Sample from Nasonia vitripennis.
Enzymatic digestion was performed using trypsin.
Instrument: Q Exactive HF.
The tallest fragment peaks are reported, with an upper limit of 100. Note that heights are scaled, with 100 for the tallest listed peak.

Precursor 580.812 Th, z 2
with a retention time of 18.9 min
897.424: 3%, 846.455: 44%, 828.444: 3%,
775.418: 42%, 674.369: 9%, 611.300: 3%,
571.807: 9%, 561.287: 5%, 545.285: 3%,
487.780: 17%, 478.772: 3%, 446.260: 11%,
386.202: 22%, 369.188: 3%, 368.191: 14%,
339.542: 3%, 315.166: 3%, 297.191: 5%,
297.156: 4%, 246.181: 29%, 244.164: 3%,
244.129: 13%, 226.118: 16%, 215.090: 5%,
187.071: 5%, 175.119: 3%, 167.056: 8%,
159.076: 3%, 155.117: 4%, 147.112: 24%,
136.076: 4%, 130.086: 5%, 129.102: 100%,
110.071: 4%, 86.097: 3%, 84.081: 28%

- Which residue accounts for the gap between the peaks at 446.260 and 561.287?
  Peak-to-peak difference 115.027; matches aspartate (D), residue mass 115.027.

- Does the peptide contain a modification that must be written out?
  No, nothing to report.

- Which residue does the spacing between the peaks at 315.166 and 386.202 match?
  Taking the difference yields 71.036, in agreement with alanine (A), residue mass 71.037.

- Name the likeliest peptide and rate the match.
  1) ADKATIDAEVK	very strong

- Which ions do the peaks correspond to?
  84.081,immonium K-NH3
86.097,immonium L/I
129.102,y1-H2O
130.086,y1-NH3
147.112,y1
159.076,a2
187.071,b2
244.129,b5++
246.181,y2
297.156,b3-H2O
315.166,b3
368.191,b4-H2O
386.202,b4
446.260,y4
478.772,y9-H2O++
487.780,y9++
561.287,y5
571.807,prec-H2O++
674.369,y6
775.418,y7
828.444,y8-H2O
846.455,y8
897.424,b9-H2O

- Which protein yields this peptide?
  Bifunctional glutamate/proline--tRNA ligase (A0A7M7QFY7), residues 779 to 789.

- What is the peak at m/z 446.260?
  Peak m/z 446.260 -> y4: the last 4 residues (AEVK), charge 1+.

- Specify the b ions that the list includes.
  b2, b3, b4 and b5.

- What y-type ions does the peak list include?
  y1, y2, y4, y5, y6, y7, y8 and y9.